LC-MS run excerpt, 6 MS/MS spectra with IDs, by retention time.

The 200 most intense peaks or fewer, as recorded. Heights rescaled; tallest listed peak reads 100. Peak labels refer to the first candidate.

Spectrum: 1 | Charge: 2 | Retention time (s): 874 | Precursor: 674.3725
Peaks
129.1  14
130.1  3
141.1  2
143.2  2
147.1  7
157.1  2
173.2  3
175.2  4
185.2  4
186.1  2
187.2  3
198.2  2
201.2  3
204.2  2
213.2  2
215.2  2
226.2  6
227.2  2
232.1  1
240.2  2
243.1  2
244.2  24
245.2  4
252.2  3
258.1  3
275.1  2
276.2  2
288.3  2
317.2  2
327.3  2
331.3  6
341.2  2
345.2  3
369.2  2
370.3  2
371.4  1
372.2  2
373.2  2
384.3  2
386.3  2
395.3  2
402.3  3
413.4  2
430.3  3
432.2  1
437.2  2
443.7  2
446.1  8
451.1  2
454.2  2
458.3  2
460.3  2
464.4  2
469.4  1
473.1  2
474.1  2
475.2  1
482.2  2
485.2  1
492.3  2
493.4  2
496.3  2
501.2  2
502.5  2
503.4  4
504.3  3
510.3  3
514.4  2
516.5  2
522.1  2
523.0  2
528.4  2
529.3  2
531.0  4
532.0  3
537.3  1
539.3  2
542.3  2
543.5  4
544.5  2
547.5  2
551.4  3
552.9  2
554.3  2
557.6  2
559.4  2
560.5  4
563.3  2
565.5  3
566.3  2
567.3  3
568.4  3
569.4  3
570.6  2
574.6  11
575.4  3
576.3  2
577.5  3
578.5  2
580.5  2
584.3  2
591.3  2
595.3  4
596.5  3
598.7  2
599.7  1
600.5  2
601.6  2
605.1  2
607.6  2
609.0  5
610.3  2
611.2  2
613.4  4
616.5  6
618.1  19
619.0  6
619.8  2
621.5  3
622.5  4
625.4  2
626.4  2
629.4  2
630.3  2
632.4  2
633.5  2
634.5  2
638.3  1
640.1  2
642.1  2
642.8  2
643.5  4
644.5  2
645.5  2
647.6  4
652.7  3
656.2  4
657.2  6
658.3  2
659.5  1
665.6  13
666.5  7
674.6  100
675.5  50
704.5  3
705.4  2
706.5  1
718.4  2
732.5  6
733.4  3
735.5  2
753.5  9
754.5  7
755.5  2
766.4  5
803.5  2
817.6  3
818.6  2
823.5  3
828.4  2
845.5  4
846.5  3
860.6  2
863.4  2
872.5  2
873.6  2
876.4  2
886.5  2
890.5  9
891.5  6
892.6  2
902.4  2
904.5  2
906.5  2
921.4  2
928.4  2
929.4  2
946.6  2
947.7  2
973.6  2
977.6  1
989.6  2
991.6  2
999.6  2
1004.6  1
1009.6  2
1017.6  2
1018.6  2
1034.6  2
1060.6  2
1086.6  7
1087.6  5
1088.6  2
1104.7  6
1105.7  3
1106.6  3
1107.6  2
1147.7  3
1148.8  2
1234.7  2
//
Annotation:
m/z 147.1: y1
m/z 244.2: y2
m/z 331.3: y3
m/z 402.3: y4
m/z 503.4: y5
m/z 616.5: y6
m/z 753.5: y7
m/z 890.5: y8
m/z 446.1: y8++
m/z 1060.6: y10
m/z 531.0: y10++
m/z 1147.7: y11
m/z 574.6: y11++
m/z 1234.7: y12
m/z 618.1: y12++
m/z 201.2: b2
m/z 288.3: b3
m/z 345.2: b4
m/z 458.3: b5
m/z 595.3: b6
m/z 732.5: b7
m/z 845.5: b8
m/z 946.6: b9
m/z 1017.6: b10
m/z 1104.7: b11
m/z 129.1: y1-H2O
m/z 226.2: y2-H2O
m/z 384.3: y4-H2O
m/z 735.5: y7-H2O
m/z 872.5: y8-H2O
m/z 327.3: b4-H2O
m/z 999.6: b10-H2O
m/z 1086.6: b11-H2O
m/z 173.2: a2
m/z 317.2: a4
m/z 430.3: a5
m/z 665.6: parent-H2O++
m/z 733.4: b7 isotope
m/z 846.5: b8 isotope
m/z 891.5: y8 isotope
m/z 947.7: b9 isotope
m/z 1087.6: b11-H2O isotope
m/z 1105.7: b11 isotope
m/z 1148.8: y11 isotope
Top candidate: ISSGLHHLTASPK - secure, 99%
Chemical formula: C59H98N18O18

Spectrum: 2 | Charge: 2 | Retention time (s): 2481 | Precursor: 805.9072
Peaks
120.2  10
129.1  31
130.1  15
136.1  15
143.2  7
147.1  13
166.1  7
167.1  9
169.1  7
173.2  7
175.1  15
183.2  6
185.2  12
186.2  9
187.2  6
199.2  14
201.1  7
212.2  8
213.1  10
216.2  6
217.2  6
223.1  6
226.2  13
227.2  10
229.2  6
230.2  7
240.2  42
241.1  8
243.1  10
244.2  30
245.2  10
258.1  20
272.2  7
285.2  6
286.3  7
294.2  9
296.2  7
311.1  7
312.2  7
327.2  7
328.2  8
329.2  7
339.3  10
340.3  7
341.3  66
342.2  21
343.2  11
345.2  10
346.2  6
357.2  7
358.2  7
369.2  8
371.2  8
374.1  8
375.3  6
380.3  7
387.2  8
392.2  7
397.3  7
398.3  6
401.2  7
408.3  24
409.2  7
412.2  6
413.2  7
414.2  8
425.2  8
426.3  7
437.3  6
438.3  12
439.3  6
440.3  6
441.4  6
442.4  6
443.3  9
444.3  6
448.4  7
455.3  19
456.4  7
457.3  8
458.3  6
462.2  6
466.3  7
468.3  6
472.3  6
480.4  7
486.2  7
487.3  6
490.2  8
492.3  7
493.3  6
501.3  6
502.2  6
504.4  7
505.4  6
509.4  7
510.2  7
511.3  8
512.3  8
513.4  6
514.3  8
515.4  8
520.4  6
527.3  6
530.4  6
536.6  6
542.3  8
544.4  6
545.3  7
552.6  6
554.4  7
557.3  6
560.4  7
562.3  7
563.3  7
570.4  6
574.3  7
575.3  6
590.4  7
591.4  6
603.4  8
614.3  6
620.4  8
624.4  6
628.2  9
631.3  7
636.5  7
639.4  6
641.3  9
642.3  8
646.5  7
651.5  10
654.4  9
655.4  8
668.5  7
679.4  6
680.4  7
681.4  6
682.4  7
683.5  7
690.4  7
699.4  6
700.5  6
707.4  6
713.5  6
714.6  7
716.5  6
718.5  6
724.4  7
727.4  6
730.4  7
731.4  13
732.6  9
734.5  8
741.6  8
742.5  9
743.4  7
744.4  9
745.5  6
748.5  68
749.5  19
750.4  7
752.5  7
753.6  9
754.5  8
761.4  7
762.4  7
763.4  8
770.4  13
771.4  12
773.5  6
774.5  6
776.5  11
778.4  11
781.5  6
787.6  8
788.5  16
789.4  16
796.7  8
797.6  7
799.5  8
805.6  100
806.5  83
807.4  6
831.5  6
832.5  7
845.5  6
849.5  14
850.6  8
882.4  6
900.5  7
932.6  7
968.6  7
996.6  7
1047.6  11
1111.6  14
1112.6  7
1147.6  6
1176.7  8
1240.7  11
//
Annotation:
m/z 147.1: y1
m/z 244.2: y2
m/z 341.3: y3
m/z 455.3: y4
m/z 554.4: y5
m/z 651.5: y6
m/z 748.5: y7
m/z 849.5: y8
m/z 996.6: y9
m/z 1111.6: y10
m/z 1240.7: y11
m/z 258.1: b3
m/z 371.2: b4
m/z 129.1: y1-H2O
m/z 226.2: y2-H2O
m/z 437.3: y4-H2O
m/z 240.2: b3-H2O
m/z 230.2: a3
m/z 472.3: a5
m/z 456.4: y4 isotope
m/z 749.5: y7 isotope
m/z 850.6: y8 isotope
m/z 1112.6: y10 isotope
Top candidate: GSLLEDM[+15.9949]TPPVNPPK - secure, 99%
Chemical formula: C70H115N17O24S

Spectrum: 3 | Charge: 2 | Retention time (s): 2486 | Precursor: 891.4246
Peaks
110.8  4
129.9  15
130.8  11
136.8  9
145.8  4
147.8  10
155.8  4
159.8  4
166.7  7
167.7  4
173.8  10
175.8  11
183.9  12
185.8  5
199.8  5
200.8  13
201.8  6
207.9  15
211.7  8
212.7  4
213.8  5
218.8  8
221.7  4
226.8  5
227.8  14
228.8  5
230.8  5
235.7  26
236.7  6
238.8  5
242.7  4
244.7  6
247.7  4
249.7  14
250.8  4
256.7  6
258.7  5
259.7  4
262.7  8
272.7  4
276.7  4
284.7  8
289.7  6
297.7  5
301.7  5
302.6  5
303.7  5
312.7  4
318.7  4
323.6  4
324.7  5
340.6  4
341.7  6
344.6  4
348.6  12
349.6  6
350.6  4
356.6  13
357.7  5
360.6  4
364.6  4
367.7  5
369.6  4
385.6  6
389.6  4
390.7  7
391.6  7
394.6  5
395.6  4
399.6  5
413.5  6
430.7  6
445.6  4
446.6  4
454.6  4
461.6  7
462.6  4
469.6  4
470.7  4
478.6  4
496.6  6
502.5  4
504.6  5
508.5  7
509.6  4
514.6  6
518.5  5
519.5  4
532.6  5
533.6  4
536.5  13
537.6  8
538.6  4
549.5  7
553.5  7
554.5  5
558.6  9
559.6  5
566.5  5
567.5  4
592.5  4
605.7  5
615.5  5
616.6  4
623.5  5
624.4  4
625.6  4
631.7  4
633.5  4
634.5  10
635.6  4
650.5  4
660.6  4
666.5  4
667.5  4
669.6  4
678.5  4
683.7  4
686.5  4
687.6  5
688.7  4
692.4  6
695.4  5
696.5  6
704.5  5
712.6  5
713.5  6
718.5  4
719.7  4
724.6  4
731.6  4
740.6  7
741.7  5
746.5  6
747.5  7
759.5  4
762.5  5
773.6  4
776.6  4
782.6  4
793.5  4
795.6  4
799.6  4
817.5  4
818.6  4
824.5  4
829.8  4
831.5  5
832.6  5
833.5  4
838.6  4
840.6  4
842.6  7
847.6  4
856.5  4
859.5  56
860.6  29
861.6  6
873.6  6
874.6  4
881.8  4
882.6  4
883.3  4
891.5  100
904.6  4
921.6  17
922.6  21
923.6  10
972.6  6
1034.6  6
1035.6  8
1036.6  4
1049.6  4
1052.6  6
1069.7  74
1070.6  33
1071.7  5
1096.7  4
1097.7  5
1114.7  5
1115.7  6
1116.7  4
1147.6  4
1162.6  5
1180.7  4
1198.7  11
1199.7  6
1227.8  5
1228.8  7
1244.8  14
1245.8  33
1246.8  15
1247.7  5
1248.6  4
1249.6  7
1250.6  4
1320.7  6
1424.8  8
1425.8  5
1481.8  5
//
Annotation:
m/z 634.5: y5
m/z 762.5: y6
m/z 859.5: y7
m/z 972.6: y8
m/z 1069.7: y9
m/z 1198.7: y10
m/z 1424.8: y12
m/z 1481.8: y13
m/z 713.5: b7
m/z 1180.7: y10-H2O
m/z 695.4: b7-H2O
m/z 635.6: y5 isotope
m/z 860.6: y7 isotope
m/z 1070.6: y9 isotope
m/z 1199.7: y10 isotope
m/z 1425.8: y12 isotope
Top candidate: AQTGPEEPLPQGWESR - secure, 99%
Chemical formula: C77H116N22O27

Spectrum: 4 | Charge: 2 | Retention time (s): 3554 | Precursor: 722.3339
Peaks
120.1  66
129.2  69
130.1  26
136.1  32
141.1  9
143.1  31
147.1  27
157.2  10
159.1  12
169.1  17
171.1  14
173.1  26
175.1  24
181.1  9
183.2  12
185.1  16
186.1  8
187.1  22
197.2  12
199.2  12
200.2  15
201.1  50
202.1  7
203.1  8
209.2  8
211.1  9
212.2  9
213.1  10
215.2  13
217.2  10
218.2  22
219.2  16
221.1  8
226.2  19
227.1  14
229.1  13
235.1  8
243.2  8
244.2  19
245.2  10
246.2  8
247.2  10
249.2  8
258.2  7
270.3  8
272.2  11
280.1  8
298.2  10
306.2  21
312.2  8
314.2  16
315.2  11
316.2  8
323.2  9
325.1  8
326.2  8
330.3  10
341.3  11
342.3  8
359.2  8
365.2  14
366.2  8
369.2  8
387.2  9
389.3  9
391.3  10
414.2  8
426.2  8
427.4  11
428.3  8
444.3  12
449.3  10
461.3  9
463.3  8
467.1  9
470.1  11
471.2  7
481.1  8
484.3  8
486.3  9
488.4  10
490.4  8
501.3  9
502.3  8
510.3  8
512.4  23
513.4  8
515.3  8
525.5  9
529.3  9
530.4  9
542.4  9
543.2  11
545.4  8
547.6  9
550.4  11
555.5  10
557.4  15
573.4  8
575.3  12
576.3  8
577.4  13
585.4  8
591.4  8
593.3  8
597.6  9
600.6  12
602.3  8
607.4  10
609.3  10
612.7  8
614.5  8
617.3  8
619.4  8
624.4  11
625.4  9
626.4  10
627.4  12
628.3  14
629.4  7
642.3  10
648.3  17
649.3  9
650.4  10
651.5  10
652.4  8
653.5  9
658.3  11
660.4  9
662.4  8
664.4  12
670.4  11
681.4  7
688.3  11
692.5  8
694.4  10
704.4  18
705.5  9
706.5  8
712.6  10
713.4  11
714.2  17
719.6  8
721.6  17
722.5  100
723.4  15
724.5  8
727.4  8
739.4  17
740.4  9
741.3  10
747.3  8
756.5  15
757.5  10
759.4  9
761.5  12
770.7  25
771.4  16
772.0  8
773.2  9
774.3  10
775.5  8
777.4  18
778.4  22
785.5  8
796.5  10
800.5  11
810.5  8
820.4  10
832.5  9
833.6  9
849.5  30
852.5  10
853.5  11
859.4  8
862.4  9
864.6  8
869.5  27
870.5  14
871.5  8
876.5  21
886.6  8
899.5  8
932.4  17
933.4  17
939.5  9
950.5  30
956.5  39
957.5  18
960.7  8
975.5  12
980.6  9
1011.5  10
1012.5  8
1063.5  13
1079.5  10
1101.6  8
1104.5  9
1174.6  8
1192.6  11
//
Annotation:
m/z 147.1: y1
m/z 218.2: y2
m/z 365.2: y3
m/z 512.4: y4
m/z 627.4: y5
m/z 756.5: y6
m/z 869.5: y7
m/z 956.5: y8
m/z 245.2: b2
m/z 575.3: b5
m/z 688.3: b6
m/z 932.4: b8
m/z 1079.5: b9
m/z 129.2: y1-H2O
m/z 200.2: y2-H2O
m/z 201.1: y2-NH3
m/z 217.2: a2
m/z 713.4: parent-H2O++
m/z 120.1: immonium F
m/z 513.4: y4 isotope
m/z 870.5: y7 isotope
m/z 957.5: y8 isotope
Top candidate: [+42.0106]-SDDKSLEDFFAK - secure, 99%
Chemical formula: C64H94N14O24

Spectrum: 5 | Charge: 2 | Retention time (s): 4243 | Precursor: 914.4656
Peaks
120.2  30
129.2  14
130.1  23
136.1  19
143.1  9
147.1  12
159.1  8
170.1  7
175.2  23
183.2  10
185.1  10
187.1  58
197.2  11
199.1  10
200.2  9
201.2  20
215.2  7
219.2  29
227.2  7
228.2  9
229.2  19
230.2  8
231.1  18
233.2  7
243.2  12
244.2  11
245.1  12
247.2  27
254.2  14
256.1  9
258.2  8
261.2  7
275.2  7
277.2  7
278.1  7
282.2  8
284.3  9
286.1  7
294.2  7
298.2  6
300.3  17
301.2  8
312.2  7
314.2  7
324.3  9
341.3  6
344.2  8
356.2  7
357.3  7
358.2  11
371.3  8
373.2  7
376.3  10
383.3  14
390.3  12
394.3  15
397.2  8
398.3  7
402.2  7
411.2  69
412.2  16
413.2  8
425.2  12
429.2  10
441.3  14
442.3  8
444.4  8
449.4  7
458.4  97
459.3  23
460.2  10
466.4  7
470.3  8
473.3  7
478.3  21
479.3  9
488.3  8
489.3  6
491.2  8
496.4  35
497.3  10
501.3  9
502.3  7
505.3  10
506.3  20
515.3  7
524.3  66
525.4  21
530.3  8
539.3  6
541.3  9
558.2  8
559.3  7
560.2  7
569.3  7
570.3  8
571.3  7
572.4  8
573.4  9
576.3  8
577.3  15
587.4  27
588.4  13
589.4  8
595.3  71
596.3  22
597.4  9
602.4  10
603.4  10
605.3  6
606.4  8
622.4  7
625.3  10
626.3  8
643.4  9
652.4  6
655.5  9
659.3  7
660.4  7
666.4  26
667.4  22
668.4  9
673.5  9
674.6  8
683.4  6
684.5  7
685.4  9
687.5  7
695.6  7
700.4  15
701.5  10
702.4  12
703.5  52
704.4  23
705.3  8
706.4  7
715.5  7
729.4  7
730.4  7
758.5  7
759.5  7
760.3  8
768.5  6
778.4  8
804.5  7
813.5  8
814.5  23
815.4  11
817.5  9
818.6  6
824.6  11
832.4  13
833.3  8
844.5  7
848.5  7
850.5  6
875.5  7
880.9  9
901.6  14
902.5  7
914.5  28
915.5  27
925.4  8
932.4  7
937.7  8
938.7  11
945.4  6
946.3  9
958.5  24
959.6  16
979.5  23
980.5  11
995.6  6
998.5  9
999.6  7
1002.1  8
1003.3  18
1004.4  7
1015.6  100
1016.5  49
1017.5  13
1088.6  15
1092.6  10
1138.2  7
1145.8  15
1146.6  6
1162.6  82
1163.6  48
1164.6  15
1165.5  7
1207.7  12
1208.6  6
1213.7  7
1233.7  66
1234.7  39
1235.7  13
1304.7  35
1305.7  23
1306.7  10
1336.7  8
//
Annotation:
m/z 175.2: y1
m/z 458.4: y4
m/z 587.4: y5
m/z 700.4: y6
m/z 814.5: y7
m/z 901.6: y8
m/z 958.5: y9
m/z 1015.6: y10
m/z 1162.6: y11
m/z 1233.7: y12
m/z 1304.7: y13
m/z 282.2: b3
m/z 411.2: b4
m/z 524.3: b5
m/z 595.3: b6
m/z 666.4: b7
m/z 813.5: b8
m/z 344.2: y3-NH3
m/z 441.3: y4-NH3
m/z 569.3: y5-H2O
m/z 570.3: y5-NH3
m/z 683.4: y6-NH3
m/z 998.5: y10-NH3
m/z 394.3: b4-NH3
m/z 506.3: b5-H2O
m/z 577.3: b6-H2O
m/z 197.2: a2
m/z 254.2: a3
m/z 496.4: a5
m/z 1213.7: a13
m/z 120.2: immonium F
m/z 412.2: b4 isotope
m/z 459.3: y4 isotope
m/z 525.4: b5 isotope
m/z 588.4: y5 isotope
m/z 596.3: b6 isotope
m/z 815.4: y7 isotope
m/z 902.5: y8 isotope
m/z 959.6: y9 isotope
m/z 999.6: y10-NH3 isotope
m/z 1016.5: y10 isotope
m/z 1163.6: y11 isotope
m/z 1234.7: y12 isotope
m/z 1305.7: y13 isotope
Top candidate: [-17.0265]-QLGEIAAFGGSNIEPSVR - secure, 99%
Chemical formula: C80H126N22O27

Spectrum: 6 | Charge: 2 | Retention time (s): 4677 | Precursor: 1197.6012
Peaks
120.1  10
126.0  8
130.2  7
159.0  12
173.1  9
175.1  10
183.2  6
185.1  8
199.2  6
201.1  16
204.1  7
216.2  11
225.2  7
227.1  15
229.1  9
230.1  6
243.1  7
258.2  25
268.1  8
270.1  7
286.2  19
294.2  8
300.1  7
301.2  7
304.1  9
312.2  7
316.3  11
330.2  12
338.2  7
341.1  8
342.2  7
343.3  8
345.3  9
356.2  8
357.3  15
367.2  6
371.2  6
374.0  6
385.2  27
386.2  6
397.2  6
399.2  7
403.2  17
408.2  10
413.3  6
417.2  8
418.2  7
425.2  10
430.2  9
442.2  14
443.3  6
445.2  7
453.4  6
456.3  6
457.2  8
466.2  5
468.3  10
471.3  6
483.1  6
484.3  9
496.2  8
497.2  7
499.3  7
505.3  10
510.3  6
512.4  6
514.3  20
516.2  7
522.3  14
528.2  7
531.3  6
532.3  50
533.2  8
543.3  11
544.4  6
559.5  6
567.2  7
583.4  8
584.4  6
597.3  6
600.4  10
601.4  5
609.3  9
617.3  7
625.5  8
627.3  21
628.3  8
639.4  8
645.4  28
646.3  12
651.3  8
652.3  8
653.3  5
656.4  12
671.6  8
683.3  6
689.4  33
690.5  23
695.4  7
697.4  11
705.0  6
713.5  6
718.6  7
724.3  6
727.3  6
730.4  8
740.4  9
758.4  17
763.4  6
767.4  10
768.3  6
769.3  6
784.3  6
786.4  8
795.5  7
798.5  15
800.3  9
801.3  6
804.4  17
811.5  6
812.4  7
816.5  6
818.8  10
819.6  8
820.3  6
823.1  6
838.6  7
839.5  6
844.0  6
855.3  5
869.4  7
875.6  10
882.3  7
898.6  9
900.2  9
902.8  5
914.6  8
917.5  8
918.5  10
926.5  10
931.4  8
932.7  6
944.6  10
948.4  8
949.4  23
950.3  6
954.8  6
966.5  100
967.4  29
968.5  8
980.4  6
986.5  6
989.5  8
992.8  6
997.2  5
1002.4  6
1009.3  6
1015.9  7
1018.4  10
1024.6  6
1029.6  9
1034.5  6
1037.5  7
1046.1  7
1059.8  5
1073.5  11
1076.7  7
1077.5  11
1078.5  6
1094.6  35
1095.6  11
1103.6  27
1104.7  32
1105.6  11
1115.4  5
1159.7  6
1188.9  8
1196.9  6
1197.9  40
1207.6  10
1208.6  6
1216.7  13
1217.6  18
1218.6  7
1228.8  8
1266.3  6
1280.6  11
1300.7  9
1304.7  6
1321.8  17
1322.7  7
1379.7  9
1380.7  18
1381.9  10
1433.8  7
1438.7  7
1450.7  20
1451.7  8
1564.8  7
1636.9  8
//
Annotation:
m/z 294.2: y2
m/z 408.2: y3
m/z 522.3: y4
m/z 651.3: y5
m/z 798.5: y6
m/z 869.4: y7
m/z 966.5: y8
m/z 1094.6: y9
m/z 1207.6: y10
m/z 1321.8: y11
m/z 1450.7: y12
m/z 1636.9: y13
m/z 875.6: y14++
m/z 304.1: b3
m/z 403.2: b4
m/z 532.3: b5
m/z 645.4: b6
m/z 758.4: b7
m/z 944.6: b8
m/z 1073.5: b9
m/z 1300.7: b11
m/z 505.3: y4-NH3
m/z 949.4: y8-NH3
m/z 1077.5: y9-NH3
m/z 1304.7: y11-NH3
m/z 1433.8: y12-NH3
m/z 185.1: b2-H2O
m/z 286.2: b3-H2O
m/z 385.2: b4-H2O
m/z 514.3: b5-H2O
m/z 627.3: b6-H2O
m/z 740.4: b7-H2O
m/z 926.5: b8-H2O
m/z 175.1: a2
m/z 617.3: a6
m/z 730.4: a7
m/z 120.1: immonium F
m/z 159.0: immonium W
m/z 386.2: b4-H2O isotope
m/z 533.2: b5 isotope
m/z 628.3: b6-H2O isotope
m/z 646.3: b6 isotope
m/z 950.3: y8-NH3 isotope
m/z 967.4: y8 isotope
m/z 1078.5: y9-NH3 isotope
m/z 1095.6: y9 isotope
m/z 1208.6: y10 isotope
m/z 1322.7: y11 isotope
m/z 1451.7: y12 isotope
Top candidate: DSTVEILWENIKPAFENNFK - secure, 99%
Chemical formula: C110H164N26O34

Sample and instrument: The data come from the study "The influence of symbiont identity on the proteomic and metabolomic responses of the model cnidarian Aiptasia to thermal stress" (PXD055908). The sample was prepared from Exaiptasia diaphana. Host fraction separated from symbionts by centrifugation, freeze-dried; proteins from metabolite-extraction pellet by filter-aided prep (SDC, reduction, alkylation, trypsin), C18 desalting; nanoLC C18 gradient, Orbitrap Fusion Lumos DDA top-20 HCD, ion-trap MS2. Recorded for this sample: material: host tissue fraction (symbionts removed). Protease used: trypsin. Setup: Orbitrap Fusion Lumos, HCD. Fragment masses are of low resolution, good to about 0.5 m/z.